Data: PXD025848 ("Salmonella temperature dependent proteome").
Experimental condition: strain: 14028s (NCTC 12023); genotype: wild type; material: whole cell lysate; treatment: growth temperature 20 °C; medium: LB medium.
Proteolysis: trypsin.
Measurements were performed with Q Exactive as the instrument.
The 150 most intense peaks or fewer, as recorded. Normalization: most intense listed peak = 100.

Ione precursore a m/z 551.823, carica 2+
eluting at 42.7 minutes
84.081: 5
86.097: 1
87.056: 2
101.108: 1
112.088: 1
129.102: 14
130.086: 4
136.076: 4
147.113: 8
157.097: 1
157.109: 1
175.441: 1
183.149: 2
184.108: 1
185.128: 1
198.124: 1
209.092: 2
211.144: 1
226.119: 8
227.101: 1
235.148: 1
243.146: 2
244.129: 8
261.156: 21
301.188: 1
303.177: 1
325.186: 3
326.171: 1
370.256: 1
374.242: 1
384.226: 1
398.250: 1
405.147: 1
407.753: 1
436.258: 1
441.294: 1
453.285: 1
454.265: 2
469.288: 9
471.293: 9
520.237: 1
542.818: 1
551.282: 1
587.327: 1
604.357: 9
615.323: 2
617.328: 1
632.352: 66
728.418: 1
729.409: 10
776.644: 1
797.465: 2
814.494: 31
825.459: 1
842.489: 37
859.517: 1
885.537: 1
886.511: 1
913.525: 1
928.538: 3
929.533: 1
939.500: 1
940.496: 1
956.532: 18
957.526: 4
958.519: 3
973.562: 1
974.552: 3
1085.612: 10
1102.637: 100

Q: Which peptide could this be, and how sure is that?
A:
1) RQLAYPINK (prob. 0.99)

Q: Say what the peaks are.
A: 84.081 imm. K-NH3, 86.097 imm. L/I, 87.056 imm. N, 101.108 imm. K, 112.088 imm. R-NH3, 129.102 y1-H2O, 130.086 y1-NH3, 136.076 imm. Y, 147.113 y1, 183.149 internal-PI-CO, 185.128 internal-LA, 211.144 internal-PI, 235.148 b4(2+), 243.146 y2-H2O, 244.129 y2-NH3, 261.156 y2, 325.186 internal-PIN, 370.256 a3, 374.242 y3, 398.250 b3, 441.294 a4, 453.285 y4-H2O, 454.265 y4-NH3, 469.288 b4, 471.293 y4, 542.818 p-H2O(2+), 604.357 a5, 615.323 b5-NH3, 617.328 y5-NH3, 632.352 b5, 729.409 b6, 814.494 a7, 825.459 b7-NH3, 842.489 b7, 928.538 a8, 939.500 b8-NH3, 940.496 b8-NH3 13C, 956.532 b8, 1102.637 p